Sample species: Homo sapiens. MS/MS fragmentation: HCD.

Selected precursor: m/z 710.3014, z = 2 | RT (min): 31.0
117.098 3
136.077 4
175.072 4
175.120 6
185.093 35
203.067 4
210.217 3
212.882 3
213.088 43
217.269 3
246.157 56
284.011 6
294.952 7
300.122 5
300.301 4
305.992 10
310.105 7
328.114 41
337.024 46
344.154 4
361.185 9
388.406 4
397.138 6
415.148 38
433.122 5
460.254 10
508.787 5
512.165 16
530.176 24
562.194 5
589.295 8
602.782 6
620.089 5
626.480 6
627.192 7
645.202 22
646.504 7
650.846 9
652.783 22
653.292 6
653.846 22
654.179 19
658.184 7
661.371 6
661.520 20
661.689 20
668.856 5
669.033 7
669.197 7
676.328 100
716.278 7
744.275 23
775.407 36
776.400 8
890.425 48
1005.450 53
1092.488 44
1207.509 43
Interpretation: DPDSDDVSEVDAR [0.99]
Modified residues: none | Mass error: +6.0 ppm | Source protein: SWI/SNF-related matrix-associated actin-dependent regulator of chromatin subfamily A member 4 (SMARCA4, P51532) | Taxon: Homo sapiens | Measured neutral mass: 1418.588 Da | Residues whose order the peaks leave open: none
Peak labels: 676.328 is y6 | 246.157 is y2 | 1005.450 is y9 | 890.425 is y8 | 1092.488 is y10 | 213.088 is b2 | 1207.509 is y11 | 328.114 is b3 | 415.148 is b4 | 775.407 is y7 | 185.093 is a2 | 530.176 is b5 | 744.275 is b7 | 652.783 is y12²⁺ | 645.202 is b6 | 512.165 is b5-H2O | 460.254 is y4 | 361.185 is y3 | 589.295 is y5 | 310.105 is b3-H2O | 716.278 is a7 | 627.192 is b6-H2O | 397.138 is b4-H2O | 175.120 is y1 | 433.122 is internal DSDD | 300.122 is a3 | 344.154 is y3-NH3 | 175.072 is internal DS-CO | 203.067 is internal DS